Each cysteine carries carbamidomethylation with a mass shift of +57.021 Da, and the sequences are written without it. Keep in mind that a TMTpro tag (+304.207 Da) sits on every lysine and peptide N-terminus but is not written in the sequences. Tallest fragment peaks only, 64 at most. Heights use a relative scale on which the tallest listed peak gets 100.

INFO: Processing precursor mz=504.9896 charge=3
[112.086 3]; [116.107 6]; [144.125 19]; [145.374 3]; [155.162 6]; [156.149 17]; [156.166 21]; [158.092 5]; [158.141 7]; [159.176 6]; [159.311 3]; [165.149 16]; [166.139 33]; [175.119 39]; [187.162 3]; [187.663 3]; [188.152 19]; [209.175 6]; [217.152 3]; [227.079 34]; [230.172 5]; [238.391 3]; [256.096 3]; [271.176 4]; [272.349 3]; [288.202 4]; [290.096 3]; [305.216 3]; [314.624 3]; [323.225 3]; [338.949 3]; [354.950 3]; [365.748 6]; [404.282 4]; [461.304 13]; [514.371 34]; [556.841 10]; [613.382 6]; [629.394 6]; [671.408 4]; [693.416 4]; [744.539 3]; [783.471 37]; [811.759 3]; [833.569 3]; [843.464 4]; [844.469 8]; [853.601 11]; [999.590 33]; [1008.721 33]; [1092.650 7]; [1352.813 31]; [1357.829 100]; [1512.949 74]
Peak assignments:
ion	m/z
prec	1512.95
y1	175.12
y7	783.47
y4	514.37
b7	999.59
b2	461.30
b8^2+	556.84
y10-17	1092.65
b4^2+	365.75
b9^2+	613.38
y5	629.39
y1-17	158.09
b1	404.28
y2-17	271.18
y2	288.20
immonium R-17	112.09
intact tag	305.22
Call: VGIRPGDLILR (firm, 99%)
Modified residues: only the fixed ones | Molecular formula: C62[13C]7H122N18[15N]2O17 | Monoisotopic mass: 1511.9472 Da | Error: -0.2 ppm | Explained intensity: 40% | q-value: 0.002 | Precursor neutral mass: 1511.947 Da

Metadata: The peptides come from proteins digested with trypsin. The spectra were recorded on Orbitrap Exploris 480. The software merged each recognised isotope cluster into one peak at charge 1.